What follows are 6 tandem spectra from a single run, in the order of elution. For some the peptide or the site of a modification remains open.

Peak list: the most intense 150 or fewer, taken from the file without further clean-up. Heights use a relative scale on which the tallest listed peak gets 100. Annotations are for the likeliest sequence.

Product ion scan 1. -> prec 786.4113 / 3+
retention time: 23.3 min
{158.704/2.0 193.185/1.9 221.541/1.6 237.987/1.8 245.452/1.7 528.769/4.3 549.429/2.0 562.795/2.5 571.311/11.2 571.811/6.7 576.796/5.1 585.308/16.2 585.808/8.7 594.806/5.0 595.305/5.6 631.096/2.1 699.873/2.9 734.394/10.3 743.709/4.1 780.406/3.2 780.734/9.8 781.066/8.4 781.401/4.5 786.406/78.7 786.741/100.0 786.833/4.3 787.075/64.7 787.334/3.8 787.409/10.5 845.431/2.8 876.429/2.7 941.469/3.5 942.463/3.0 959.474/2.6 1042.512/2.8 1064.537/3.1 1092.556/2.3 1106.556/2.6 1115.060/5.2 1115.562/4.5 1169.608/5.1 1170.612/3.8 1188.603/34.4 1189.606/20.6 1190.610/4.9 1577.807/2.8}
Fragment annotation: no ion series assigned
Match: no confident match

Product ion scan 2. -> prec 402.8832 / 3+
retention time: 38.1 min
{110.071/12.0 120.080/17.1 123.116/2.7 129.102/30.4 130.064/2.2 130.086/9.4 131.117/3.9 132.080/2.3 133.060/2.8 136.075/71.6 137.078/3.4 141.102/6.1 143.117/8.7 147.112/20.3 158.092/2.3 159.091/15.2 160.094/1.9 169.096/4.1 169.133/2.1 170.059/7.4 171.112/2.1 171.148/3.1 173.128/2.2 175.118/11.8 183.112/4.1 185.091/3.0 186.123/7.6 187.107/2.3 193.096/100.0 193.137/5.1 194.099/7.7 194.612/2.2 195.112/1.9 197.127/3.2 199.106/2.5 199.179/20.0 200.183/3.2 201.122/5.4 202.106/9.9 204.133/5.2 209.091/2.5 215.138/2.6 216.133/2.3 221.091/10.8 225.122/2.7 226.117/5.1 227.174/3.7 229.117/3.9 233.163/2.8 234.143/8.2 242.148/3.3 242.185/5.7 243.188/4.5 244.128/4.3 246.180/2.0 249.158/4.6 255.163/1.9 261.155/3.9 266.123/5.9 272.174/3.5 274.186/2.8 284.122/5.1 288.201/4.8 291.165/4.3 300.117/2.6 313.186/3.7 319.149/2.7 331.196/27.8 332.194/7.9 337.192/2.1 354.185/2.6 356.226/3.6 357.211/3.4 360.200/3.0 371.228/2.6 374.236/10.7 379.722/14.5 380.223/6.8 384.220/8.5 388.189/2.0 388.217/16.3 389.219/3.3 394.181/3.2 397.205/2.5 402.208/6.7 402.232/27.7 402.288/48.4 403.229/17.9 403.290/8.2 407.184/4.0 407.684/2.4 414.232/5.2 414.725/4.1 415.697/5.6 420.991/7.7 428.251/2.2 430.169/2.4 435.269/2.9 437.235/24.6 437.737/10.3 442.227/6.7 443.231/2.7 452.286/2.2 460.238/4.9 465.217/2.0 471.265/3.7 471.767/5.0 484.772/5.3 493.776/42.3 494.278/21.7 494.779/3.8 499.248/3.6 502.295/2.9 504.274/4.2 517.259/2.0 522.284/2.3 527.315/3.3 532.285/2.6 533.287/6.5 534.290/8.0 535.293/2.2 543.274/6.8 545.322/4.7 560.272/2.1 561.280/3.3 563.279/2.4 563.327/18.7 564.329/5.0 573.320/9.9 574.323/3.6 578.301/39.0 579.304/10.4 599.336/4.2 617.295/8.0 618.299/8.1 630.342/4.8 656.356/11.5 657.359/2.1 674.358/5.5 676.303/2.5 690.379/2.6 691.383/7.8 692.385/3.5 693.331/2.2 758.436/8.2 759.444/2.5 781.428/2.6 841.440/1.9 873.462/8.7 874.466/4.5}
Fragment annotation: y_1 147.11, y_2 234.14, y_3 331.20, y_4 460.24, y_5 573.32, y_6 758.44, y_6 2+ 379.72, y_7 873.46, y_7 2+ 437.24, y_8 2+ 493.78, b_2 221.09, y_1-H2O 129.10, y_1-NH3 130.09, y_2-H2O 216.13, y_3-H2O 313.19, y_4-H2O 442.23, y_8-H2O 2+ 484.77, b_5-NH3 617.30, a_2 193.10, prec-NH3 3+ 397.21, int(PS) 185.09, int(LD-CO) 201.12, int(LD) 229.12, int(LDK(cam)) 414.23, int(K(cam)LE) 428.25, int(LDK(cam)L) 527.32, int(DK(cam)LE) 543.27, imm(Y) 136.08, imm(Y) 13C 137.08, a_2 13C 194.10, y_6 2+ 13C 380.22, y_7 2+ 13C 437.74, y_4-H2O 13C 443.23, y_8 2+ 13C 494.28, y_8 2+ 13C2 494.78, y_5 13C 574.32, y_6 13C 759.44, y_7 13C 874.47
Match: GYLDK(cam)LEPSK (prob. 0.65); GYLDKLE(cam)PSK (prob. 0.05); something else (prob. 0.30)
Localization is not certain.

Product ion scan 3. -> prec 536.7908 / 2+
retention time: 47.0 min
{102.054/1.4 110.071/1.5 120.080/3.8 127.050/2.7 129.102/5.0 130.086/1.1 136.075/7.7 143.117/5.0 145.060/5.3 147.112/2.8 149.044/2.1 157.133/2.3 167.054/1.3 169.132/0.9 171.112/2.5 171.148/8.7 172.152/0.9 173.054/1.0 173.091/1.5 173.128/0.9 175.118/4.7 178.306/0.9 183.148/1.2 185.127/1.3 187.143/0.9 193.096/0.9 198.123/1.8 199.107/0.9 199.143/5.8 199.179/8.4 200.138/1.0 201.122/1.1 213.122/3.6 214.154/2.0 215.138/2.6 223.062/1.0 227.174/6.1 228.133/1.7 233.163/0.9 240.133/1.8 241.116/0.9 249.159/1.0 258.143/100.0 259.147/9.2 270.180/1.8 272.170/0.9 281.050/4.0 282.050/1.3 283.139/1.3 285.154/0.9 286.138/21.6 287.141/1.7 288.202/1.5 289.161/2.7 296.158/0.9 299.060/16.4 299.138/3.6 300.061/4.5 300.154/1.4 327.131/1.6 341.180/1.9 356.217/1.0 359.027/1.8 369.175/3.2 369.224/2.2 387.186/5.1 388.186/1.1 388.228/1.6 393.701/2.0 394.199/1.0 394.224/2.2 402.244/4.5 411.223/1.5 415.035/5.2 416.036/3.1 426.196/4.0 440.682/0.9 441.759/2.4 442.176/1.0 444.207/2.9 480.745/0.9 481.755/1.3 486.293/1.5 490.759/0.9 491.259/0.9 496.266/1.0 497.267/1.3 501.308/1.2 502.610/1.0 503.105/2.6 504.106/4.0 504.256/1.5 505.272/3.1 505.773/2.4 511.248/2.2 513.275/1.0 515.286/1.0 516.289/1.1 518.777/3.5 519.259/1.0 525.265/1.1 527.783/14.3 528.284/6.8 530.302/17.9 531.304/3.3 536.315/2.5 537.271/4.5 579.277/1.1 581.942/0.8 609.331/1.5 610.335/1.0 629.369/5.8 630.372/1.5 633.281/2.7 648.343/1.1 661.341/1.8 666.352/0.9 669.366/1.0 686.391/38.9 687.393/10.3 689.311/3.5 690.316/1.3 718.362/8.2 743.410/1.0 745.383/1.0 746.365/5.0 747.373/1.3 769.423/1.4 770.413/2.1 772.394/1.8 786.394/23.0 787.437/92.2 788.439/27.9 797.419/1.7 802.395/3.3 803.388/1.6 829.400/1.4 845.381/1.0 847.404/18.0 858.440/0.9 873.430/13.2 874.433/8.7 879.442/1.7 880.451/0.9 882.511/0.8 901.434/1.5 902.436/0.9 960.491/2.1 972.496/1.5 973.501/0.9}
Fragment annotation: y_1 175.12, y_2 288.20, y_3 402.24, y_4 530.30, y_5 629.37, y_6 686.39, y_7 787.44, y_7 2+ 394.22, b_1 173.05, b_2 286.14, b_3 387.19, b_4 444.21, y_4-NH3 513.28, y_6-NH3 669.37, y_7-H2O 769.42, y_7-NH3 770.41, y_8-H2O 882.51, y_8-H2O 2+ 441.76, b_3-H2O 369.18, b_4-H2O 426.20, b_5-H2O 525.27, a_1 145.06, a_2 258.14, prec-H2O 2+ 527.78, int(LT-CO) 187.14, int(VQ-CO) 200.14, int(LT) 215.14, int(VQ) 228.13, int(GVQ) 285.15, a_2 13C 259.15, b_2 13C 287.14, b_3 13C 388.19, prec-H2O 2+ 13C 528.28, y_4 13C 531.30, y_5 13C 630.37, y_6 13C 687.39, y_7 13C 788.44
Match: (cam)-DLTGVQNLR (prob. 0.50); D(cam)LTGVQNLR (prob. 0.15); something else (prob. 0.35)
Localization is not certain.

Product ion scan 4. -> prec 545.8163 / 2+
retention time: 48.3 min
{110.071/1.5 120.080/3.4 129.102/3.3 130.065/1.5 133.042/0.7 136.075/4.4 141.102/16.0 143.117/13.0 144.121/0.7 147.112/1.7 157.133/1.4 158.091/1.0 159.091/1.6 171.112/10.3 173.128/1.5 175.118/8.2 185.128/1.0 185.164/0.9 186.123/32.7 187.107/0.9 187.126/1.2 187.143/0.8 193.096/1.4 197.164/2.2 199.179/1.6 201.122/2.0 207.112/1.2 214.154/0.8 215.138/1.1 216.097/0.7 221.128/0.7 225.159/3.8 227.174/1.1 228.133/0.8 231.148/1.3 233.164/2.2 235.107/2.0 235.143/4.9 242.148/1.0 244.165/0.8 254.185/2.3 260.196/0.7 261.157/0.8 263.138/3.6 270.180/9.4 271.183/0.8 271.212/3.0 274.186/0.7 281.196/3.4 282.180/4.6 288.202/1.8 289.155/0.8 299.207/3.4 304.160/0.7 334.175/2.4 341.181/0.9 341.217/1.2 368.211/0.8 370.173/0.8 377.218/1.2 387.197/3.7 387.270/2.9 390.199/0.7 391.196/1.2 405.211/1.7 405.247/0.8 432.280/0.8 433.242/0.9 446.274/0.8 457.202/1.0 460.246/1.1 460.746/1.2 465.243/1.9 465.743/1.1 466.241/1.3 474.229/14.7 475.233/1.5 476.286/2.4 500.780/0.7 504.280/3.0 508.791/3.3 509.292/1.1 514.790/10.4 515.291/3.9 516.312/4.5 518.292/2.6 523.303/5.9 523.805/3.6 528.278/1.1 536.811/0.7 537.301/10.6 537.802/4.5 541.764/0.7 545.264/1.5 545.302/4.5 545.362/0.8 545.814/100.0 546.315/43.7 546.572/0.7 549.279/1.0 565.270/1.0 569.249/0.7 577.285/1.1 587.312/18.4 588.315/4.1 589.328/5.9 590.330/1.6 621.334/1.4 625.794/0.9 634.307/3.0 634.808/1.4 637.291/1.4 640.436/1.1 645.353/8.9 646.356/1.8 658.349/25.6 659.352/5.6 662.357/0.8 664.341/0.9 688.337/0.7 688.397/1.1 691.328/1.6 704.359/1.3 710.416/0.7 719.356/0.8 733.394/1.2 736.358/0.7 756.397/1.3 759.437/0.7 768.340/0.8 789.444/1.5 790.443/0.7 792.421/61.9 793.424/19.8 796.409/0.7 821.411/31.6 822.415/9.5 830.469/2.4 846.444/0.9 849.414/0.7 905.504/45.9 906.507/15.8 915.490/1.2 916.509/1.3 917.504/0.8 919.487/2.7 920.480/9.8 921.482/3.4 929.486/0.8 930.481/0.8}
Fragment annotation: y_1 175.12, y_2 274.19, y_3 387.27, y_4 516.31, y_5 645.35, y_6 792.42, y_7 905.50, b_2 299.21, b_3 446.27, b_5 704.36, b_7 916.51, y_1-NH3 158.09, b_2-H2O 281.20, b_2-NH3 282.18, a_2 271.21, prec-H2O 2+ 536.81, prec-NH3 2+ 537.30, prec 2+ 545.81, int(LFE) 390.20, imm(F) 120.08, prec-NH3 2+ 13C 537.80, prec 2+ 13C 546.32, y_5 13C 646.36, y_6 13C 793.42, y_7 13C 906.51
Match: K(cam)LFEELVR (prob. 0.55); (cam)-KLFEELVR (prob. 0.35)
Localization is not certain.
From protein: Isoform M1 of Pyruvate kinase PKM (PKM, P14618-2); Residues: 393-400; Species: Homo sapiens

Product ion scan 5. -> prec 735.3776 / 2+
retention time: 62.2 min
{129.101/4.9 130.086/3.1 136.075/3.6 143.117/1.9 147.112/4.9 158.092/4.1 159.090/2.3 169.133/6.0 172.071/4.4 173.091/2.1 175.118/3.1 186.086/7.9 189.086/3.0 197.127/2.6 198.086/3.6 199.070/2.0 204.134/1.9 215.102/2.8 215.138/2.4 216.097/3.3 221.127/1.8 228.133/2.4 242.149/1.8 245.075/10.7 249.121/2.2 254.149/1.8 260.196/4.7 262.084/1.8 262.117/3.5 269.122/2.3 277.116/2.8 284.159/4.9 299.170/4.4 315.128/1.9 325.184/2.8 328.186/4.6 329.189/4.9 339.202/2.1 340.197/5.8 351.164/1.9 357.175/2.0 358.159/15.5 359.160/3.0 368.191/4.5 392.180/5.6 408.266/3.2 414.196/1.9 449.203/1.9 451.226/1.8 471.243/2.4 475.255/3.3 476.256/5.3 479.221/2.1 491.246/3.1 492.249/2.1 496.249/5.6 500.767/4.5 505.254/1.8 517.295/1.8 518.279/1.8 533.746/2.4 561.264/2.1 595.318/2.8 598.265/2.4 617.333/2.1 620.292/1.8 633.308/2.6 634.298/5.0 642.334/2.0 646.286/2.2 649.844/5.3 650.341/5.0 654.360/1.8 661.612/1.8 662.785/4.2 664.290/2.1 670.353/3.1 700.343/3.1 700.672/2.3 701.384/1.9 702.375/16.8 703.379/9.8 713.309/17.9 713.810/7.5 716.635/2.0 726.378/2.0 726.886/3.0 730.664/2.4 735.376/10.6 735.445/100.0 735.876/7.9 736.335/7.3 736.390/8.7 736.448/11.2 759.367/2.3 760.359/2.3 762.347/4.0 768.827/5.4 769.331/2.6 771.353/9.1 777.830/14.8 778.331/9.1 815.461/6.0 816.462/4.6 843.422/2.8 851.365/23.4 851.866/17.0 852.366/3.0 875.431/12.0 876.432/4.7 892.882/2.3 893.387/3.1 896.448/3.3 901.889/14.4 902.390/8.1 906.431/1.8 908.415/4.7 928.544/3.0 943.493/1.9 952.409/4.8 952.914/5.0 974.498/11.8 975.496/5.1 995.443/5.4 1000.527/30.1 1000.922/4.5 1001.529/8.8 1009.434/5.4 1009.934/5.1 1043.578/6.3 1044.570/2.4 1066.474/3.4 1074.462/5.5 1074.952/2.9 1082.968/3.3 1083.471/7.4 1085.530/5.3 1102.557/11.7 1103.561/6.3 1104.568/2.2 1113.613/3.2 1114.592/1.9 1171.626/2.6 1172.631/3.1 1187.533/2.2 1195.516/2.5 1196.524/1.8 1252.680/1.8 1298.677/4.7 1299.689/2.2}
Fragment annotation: y_1 147.11, y_2 260.20, y_4 518.28, y_5 633.31, y_6 762.35, y_7 875.43, y_8 974.50, y_9 1102.56, y_11 1298.68, y_11 2+ 649.84, b_2 172.07, b_3 269.12, b_4 368.19, b_5 496.25, b_6 595.32, y_1-H2O 129.10, y_1-NH3 130.09, y_9-NH3 1085.53, b_5-NH3 479.22, a_4 340.20, prec 2+ 735.38, y_11 2+ 13C 650.34, prec 2+ 13C 735.88, y_7 13C 876.43, y_8 13C 975.50, y_9 13C 1103.56, y_9 13C2 1104.57, y_11 13C 1299.69
Match: (cam)-GGPVQVLEDEELK (prob. 0.65); something else (prob. 0.35)

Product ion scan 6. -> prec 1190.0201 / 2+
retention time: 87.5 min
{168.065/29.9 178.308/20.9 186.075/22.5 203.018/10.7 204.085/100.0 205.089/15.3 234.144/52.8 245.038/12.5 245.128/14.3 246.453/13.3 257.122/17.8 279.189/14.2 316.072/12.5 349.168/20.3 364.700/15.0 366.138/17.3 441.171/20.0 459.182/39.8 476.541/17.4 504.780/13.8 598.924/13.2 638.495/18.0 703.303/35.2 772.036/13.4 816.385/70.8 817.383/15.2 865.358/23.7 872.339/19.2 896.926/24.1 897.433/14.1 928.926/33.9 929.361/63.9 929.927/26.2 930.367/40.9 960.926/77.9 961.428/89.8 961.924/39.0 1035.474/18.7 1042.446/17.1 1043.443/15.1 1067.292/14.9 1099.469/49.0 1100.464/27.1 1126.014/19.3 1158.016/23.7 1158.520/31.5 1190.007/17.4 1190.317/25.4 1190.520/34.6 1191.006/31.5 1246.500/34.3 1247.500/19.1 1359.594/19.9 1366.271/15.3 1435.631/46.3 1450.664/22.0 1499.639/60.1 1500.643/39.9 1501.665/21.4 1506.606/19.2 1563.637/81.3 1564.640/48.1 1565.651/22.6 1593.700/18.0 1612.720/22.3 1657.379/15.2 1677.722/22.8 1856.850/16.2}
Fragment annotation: y_2 234.14, y_3 349.17, y_8 872.34, y_9 929.36, y_10 1042.45, y_11 1099.47, y_14 1506.61, y_15 1563.64, y_18 2+ 960.93, b_3 257.12, b_5 459.18, b_7 703.30, b_8 816.39, b_14 1450.66, y_9-CH4SO 865.36, y_11-CH4SO 1035.47, y_15-CH4SO 1499.64, y_16-CH4SO 1612.72, y_18-CH4SO 1856.85, y_18-CH4SO 2+ 928.93, b_5-H2O 441.17, prec-CH4SO 2+ 1158.02, prec 2+ 1190.01, int(PF) 245.13, b_8 13C 817.38, y_9 13C 930.37, y_18 2+ 13C 961.43, y_18 2+ 13C2 961.92, y_10 13C 1043.44, y_11 13C 1100.46, prec-CH4SO 2+ 13C 1158.52, y_15-CH4SO 13C 1500.64, y_15 13C 1564.64, y_15 13C2 1565.65
Match: AGQSDPFLGMIM(diox)GLGGGM(ox)DFDSK (prob. 0.60); AGQSDPFLGM(diox)IMGLGGGM(ox)DFDSK (prob. 0.25)
Localization is not certain.
From protein: NAD-dependent protein deacetylase sirtuin-2 (SIRT2, Q8IXJ6); Residues: 290-312; Species: Homo sapiens

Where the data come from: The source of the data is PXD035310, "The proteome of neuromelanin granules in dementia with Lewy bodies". Biological source: Homo sapiens. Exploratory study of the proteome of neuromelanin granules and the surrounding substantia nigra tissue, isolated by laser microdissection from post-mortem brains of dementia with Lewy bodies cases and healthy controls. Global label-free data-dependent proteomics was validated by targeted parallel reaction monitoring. Protease used: trypsin. Instrument = Orbitrap Fusion Lumos; fragmentation = HCD.